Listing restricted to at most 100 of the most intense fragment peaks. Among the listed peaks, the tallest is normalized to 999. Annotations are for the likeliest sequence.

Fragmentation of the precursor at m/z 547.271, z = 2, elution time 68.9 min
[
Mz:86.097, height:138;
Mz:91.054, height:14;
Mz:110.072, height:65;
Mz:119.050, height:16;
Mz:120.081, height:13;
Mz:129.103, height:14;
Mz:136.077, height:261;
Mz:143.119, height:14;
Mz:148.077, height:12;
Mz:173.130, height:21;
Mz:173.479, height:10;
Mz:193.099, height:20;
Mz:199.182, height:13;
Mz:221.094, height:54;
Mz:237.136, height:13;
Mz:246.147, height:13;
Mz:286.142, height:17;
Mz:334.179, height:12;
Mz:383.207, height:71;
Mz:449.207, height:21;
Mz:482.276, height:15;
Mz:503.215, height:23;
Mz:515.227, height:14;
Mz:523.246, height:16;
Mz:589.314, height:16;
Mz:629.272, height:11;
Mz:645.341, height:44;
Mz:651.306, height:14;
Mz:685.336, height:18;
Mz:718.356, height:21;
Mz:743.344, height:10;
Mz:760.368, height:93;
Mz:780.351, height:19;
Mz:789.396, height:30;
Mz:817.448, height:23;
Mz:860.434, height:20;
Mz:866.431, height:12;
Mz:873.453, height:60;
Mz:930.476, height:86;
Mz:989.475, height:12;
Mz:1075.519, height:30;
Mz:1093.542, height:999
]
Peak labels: y2 (246.147) | y3 (383.207) | y4 (482.276) | y5 (645.341) | y6 (760.368) | y7 (873.453) | y8 (930.476) | b2 (221.094) | b3 (334.179) | b4 (449.207) | y6-NH3 (743.344) | a2 (193.099) | precursor (1093.542) | internal VH (237.136) | internal GLD (286.142) | internal DYVH (515.227) | L/I immonium (86.097) | H immonium (110.072) | Y immonium (136.077)
Proposed peptide: YGLDYVHNL
Confidence in the match: very high, 99%
Competing matches: none close
Formula: C51H72N12O15
Theoretical neutral mass: 1092.5240 Da
Bonds covered: 7 of 8
Source protein: NADH-ubiquinone oxidoreductase chain 4L (MT-ND4L, P03901)
Location: 85-93

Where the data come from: The sample comes from Homo sapiens. Experimental condition: run type: fraction series; strain: SK-N-MC expressing HLA-A*02:01; material: cells; health: Ewing sarcoma; treatment: untreated; extract: HLA class I peptides (bb7.2 immunoprecipitation); fraction: 2. The peptides were not produced by a protease digestion step. Data acquired on Orbitrap Fusion.